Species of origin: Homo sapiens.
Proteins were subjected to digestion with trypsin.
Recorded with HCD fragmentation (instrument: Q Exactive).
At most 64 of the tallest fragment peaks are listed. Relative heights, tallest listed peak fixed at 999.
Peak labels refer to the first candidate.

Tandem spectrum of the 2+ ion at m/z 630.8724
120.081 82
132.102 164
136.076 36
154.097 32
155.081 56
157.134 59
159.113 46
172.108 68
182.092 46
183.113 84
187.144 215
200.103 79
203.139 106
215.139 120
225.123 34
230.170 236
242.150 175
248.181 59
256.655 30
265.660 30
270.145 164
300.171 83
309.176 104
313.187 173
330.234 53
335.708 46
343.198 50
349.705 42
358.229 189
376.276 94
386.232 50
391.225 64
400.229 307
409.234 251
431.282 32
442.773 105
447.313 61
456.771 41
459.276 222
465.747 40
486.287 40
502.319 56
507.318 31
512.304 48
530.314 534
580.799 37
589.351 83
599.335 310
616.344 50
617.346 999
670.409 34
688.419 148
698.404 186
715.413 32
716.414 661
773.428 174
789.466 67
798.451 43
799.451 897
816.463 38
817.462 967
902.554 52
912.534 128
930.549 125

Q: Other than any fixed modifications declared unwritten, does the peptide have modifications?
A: Yes, namely a TMT 6/10/11-plex tag on the N-terminus.

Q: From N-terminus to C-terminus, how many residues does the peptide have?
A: It contains 10 residues.

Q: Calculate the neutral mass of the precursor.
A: 1259.730 Da [(m/z − 1.00728) × 2].

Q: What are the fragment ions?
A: 132.10 [y1 +I] | 203.14 [y2 +A] | 358.23 [b1 +[+229.1629]-Q] | 459.28 [b2 +T] | 530.31 [b3 +A] | 617.35 [b4 +S] | 716.41 [b5 +V] | 817.46 [b6 +T] | 930.55 [b7 +L] | 313.19 [y3-H2O] | 512.30 [b3-H2O] | 599.34 [b4-H2O] | 698.40 [b5-H2O] | 799.45 [b6-H2O] | 912.53 [b7-H2O] | 330.23 [a1] | 431.28 [a2] | 502.32 [a3] | 589.35 [a4] | 688.42 [a5] | 789.47 [a6] | 902.55 [a7] | 172.11 [internal QA-CO] | 187.14 [internal TL-CO] | 200.10 [internal QA] | 215.14 [internal TL] | 242.15 [internal LQ] | 343.20 [internal TLQ] | 230.17 [intact tag]

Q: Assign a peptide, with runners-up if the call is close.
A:
1. [+229.1629]-QTASVTLQAI: confident

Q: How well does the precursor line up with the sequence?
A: Error +1.1 ppm vs. calculated m/z 630.8717.